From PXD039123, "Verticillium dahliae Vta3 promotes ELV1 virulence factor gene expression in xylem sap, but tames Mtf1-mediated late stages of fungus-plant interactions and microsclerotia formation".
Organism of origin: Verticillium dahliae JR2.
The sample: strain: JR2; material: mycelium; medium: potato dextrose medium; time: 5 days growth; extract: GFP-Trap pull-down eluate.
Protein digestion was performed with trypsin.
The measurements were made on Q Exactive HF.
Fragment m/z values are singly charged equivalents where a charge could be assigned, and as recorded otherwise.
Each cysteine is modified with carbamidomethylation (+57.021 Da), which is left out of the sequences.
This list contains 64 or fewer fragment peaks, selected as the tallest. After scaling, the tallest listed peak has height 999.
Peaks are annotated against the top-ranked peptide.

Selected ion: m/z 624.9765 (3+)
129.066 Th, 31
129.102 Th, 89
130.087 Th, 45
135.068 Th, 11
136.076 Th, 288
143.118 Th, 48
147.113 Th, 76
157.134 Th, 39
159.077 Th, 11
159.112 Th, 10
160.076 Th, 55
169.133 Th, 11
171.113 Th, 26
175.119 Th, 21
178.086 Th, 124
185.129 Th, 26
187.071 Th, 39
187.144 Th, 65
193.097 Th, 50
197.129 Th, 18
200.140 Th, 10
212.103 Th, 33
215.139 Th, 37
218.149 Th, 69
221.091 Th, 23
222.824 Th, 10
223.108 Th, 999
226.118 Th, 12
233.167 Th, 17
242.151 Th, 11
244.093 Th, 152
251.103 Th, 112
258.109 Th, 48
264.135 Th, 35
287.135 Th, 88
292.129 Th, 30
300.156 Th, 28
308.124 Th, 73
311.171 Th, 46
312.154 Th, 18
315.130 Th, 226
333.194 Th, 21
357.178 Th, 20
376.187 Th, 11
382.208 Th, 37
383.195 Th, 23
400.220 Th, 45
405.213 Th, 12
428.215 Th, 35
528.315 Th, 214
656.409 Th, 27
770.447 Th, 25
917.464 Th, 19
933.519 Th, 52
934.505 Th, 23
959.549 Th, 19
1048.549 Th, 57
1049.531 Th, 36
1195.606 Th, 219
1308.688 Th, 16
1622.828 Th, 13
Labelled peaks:
mz,ion
129.066,internal GA
129.102,y1-H2O
130.087,y1-NH3
136.076,imm Y
143.118,internal VA-CO
147.113,y1
157.134,internal AI-CO
159.077,internal AD-CO
159.112,y3++
171.113,internal VA
185.129,internal AI
187.071,internal AD
193.097,internal YG-CO
200.140,y2-H2O
212.103,internal PN
218.149,y2
221.091,internal YG
223.108,a2
244.093,internal GAD
251.103,b2
258.109,internal ADA
292.129,internal YGA
300.156,internal DAI
308.124,b3
311.171,internal PNV
315.130,internal GADA
376.187,internal IFD
382.208,internal PNVA
528.315,y5
656.409,y6
770.447,y7
933.519,y8
1048.549,y9
1195.606,y10
1308.688,y11
1622.828,y15
Assignment: SYGADAIFDYNKPNVAK
Posterior probability: 0.99
Mods: none
Elemental formula: C85H125N21O27
Monoisotopic mass: 1871.9054 Da
Order not shown by the fragments: S1-Y2, A4-A6, P13-N14